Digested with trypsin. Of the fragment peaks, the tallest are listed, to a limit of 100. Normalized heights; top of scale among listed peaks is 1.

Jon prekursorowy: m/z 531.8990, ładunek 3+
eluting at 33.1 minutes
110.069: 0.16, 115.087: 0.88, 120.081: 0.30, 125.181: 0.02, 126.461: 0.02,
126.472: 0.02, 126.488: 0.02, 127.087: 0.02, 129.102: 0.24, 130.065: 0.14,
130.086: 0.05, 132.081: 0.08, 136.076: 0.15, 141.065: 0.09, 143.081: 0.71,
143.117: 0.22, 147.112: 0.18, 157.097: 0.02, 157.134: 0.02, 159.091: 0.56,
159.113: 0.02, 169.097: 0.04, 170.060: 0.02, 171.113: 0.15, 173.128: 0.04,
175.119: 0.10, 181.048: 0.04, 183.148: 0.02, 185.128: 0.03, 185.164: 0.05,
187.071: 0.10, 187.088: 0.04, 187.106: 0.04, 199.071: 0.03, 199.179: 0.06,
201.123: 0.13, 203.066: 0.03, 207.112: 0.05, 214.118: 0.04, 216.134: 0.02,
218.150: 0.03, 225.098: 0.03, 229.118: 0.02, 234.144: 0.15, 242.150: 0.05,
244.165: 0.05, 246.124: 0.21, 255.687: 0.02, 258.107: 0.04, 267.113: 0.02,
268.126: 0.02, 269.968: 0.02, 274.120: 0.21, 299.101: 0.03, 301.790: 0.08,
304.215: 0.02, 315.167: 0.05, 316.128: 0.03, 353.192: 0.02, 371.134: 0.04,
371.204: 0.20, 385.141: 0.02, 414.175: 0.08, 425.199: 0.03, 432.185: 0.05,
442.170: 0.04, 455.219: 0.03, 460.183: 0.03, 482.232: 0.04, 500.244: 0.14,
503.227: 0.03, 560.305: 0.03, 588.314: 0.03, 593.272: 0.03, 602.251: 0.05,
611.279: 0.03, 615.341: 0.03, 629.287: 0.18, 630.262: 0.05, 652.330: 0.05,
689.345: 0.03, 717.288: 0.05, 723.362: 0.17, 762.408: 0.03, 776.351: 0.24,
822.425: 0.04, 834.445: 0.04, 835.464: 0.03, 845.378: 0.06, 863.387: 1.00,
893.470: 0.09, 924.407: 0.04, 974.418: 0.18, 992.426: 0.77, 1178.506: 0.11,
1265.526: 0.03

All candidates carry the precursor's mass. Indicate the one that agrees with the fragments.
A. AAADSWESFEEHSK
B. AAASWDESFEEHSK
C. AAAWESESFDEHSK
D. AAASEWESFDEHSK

A - AAADSWESFEEHSK.

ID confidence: secure, 99%
Interpreted peaks:
| m/z | ion |
|---|---|
| 863.387 | y(7) |
| 115.087 | a(2) |
| 992.426 | y(8) |
| 143.081 | b(2) |
| 159.091 | immonium W |
| 120.081 | immonium F |
| 776.351 | y(6) |
| 129.102 | y(1)-H2O |
| 274.120 | int(SW) |
| 246.124 | int(SW-CO) |
| 371.204 | y(3) |
| 147.112 | y(1) |
| 629.287 | y(5) |
| 974.418 | y(8)-H2O |
| 110.069 | immonium H |
| 234.144 | y(2) |
| 500.244 | y(4) |
| 1178.506 | y(9) |
| 187.071 | int(AD) |
| 845.378 | y(7)-H2O |
| 602.251 | b(6) |
| 130.086 | y(1)-NH3 |
| 214.118 | b(3) |
| 258.107 | int(AAD) |
| 482.232 | y(4)-H2O |
| 611.279 | y(5)-H2O |
| 203.066 | int(DS) |
| 225.098 | int(HS) |
| 1265.526 | y(10) |
| 316.128 | int(WE) |
| 460.183 | int(ADSW) |
| 353.192 | y(3)-H2O |
| 216.134 | y(2)-H2O |